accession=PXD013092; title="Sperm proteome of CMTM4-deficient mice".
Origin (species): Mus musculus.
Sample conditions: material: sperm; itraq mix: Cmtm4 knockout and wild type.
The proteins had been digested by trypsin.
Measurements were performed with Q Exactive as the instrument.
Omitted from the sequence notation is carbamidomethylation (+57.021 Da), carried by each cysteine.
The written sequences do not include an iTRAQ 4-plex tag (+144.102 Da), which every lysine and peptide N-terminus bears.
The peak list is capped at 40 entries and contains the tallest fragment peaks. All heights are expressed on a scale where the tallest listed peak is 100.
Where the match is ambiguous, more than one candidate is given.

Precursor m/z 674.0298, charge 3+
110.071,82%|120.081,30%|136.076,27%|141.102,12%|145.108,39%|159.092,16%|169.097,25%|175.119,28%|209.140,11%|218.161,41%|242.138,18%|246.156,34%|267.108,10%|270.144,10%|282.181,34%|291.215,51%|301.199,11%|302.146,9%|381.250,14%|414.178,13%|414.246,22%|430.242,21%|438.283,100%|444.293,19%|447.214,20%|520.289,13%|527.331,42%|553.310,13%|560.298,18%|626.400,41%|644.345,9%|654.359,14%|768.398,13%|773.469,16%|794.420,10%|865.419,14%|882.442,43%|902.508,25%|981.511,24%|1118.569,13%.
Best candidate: TPALVFEHVNNTDFK, high, 99%
Molecular formula: C87[13C]6H142N22[15N]2O26
Calculated monoisotopic mass: 2019.0669 Da
Intensity explained: 77%
Backbone bonds with an ion: 13 of 14
Organism: Mus musculus
Neutral mass: 2019.068 Da
Order taken from the database: P2-A3
Peaks accounted for:
291.215  y1+ +K
438.283  y2+ +F
553.310  y3+ +D
654.359  y4+ +T
768.398  y5+ +N
882.442  y6+ +N
981.511  y7+ +V
1118.569  y8+ +H
246.156  b1+ +T
414.246  b3+ +PA
527.331  b4+ +L
626.400  b5+ +V
773.469  b6+ +F
902.508  b7+ +E
520.289  b8++ +H
865.419  y6-NH3+
218.161  a1+
141.102  internal PA-CO
169.097  internal PA
267.108  internal EH
282.181  internal PAL
381.250  internal PALV
414.178  internal FEH
110.071  imm H
120.081  imm F
145.108  intact tag